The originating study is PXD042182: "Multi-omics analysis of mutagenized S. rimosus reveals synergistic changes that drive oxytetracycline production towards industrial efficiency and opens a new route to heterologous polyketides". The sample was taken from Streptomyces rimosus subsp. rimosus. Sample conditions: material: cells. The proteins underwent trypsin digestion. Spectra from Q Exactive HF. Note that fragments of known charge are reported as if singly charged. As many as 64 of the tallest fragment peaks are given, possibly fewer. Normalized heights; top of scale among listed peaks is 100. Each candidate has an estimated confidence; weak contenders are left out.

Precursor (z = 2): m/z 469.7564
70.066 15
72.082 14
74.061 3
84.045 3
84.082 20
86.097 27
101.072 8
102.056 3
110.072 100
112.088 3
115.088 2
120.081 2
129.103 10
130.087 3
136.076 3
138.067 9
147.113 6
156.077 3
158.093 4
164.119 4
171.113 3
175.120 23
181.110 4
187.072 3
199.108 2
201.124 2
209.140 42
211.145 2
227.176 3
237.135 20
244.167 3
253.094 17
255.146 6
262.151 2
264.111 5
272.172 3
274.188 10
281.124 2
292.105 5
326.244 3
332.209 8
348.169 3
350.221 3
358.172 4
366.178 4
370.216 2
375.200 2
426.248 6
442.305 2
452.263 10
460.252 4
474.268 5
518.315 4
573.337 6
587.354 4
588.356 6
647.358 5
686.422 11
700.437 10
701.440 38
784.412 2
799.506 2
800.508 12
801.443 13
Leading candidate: HDIIGEVR
Reliability: 99%
Alternative assignments: none close
Elemental formula: C40H67N13O13; Monoisotopic mass: 937.4981 Da; Organism: Streptomyces rimosus; Measured neutral mass: 937.498 Da
Interpreted peaks:
70.066 15 ?
72.082 14 imm V
74.061 3 ?
84.045 3 imm E-H2O
84.082 20 ?
86.097 27 imm L/I
101.072 8 ?
102.056 3 imm E
110.072 100 imm H
112.088 3 imm R-NH3
115.088 2 ?
120.081 2 ?
129.103 10 ?
130.087 3 ?
136.076 3 ?
138.067 9 ?
147.113 6 ?
156.077 3 ?
158.093 4 y1-NH3
164.119 4 ?
171.113 3 internal IG
175.120 23 y1
181.110 4 ?
187.072 3 internal GE
199.108 2 ?
201.124 2 ?
209.140 42 ?
211.145 2 ?
227.176 3 internal II
237.135 20 ?
244.167 3 ?
253.094 17 b2
255.146 6 ?
262.151 2 ?
264.111 5 ?
272.172 3 ?
274.188 10 y2
281.124 2 ?
292.105 5 ?
326.244 3 ?
332.209 8 ?
348.169 3 b3-H2O
350.221 3 ?
358.172 4 ?
366.178 4 b3
370.216 2 ?
375.200 2 ?
426.248 6 ?
442.305 2 ?
452.263 10 ?
460.252 4 y4
474.268 5 ?
518.315 4 ?
573.337 6 y5
587.354 4 ?
588.356 6 ?
647.358 5 ?
686.422 11 y6
700.437 10 ?
701.440 38 ?
784.412 2 ?
799.506 2 ?
800.508 12 ?
801.443 13 y7